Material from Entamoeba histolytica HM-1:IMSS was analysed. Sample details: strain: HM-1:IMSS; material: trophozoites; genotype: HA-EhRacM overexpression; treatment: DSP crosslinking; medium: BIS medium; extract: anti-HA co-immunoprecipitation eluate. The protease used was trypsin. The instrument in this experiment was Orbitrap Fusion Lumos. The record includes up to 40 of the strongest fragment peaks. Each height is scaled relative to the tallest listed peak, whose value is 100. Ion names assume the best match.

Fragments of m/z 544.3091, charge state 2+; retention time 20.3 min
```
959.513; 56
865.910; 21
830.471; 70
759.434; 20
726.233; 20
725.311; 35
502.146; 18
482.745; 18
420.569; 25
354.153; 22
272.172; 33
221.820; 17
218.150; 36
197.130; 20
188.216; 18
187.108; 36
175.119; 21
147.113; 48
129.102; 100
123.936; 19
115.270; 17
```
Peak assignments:
mz,ion
147.11,y1
218.15,y2
759.43,y7
830.47,y8
959.51,y9
129.10,y1-H2O
Proposed sequence: KEALNQSVAK
Certainty: firm
Not ruled out: -
Calculated monoisotopic mass: 1086.6033 Da
Cleavages seen: 5 of 9
Stretches of unproven order: L4-V8